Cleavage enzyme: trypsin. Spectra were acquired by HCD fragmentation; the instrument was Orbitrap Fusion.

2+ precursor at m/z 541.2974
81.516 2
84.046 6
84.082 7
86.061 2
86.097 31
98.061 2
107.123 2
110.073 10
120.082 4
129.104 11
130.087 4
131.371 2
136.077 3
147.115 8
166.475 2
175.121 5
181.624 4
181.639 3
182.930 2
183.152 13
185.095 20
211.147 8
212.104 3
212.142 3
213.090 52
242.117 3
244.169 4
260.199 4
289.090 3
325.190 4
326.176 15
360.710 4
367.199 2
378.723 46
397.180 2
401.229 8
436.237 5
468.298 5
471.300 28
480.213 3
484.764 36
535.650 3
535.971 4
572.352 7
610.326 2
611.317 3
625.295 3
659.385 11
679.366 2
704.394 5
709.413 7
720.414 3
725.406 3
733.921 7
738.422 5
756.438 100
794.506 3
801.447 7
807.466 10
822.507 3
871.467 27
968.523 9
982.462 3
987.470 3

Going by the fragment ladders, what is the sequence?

A precursor at m/z 541.2974 with charge 2+ means a neutral mass of 1080.580 Da.

Series: y; read from: C-terminus; start: water plus a proton (19.018):
y1 147.115: +128.097 = K
y2 260.199: +113.084 = L/I
y4 471.300: +211.101 = possibly N + P (order not shown)
y5 572.352: +101.052 = T
y6 659.385: +87.033 = S
y7 756.438: +97.053 = P
y8 871.467: +115.029 = D
y9 968.523: +97.056 = P
Subtracting the last y ion from MH+: 113.06 = L/I

b series from the N-terminal end, starting value H+ (1.007):
b2 211.147: +210.140 = possibly L/I + P (order not shown)
b3 326.176: +115.029 = D
b(n) 611.317: +285.141 = possibly E + R, or V + W (order not shown)

That gives LPDPST[211.101 Da]LK; these steps do not settle the rest. Leu and Ile weigh the same, so both are written L.

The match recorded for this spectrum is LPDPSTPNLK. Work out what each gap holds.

211.101 Da is PN, whose residues add up to 211.096.
The whole peptide comes to 1080.582 Da, against 1080.580 measured.

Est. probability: 0.99
Peak identities:
m/z 84.082: K-NH3 immonium
m/z 86.097: L/I immonium
m/z 129.104: y1-H2O
m/z 130.087: y1-NH3
m/z 147.115: y1
m/z 183.152: a2
m/z 185.095: int. PS
m/z 211.147: b2
m/z 212.104: int. PN
m/z 213.090: int. PD
m/z 260.199: y2
m/z 325.190: int. PNL
m/z 326.176: b3
m/z 378.723: y7(2+)
m/z 397.180: int. PDPS
m/z 436.237: y8(2+)
m/z 471.300: y4
m/z 484.764: y9(2+)
m/z 572.352: y5
m/z 610.326: int. PSTPNL
m/z 611.317: b6
m/z 659.385: y6
m/z 738.422: y7-H2O
m/z 756.438: y7
m/z 871.467: y8
m/z 968.523: y9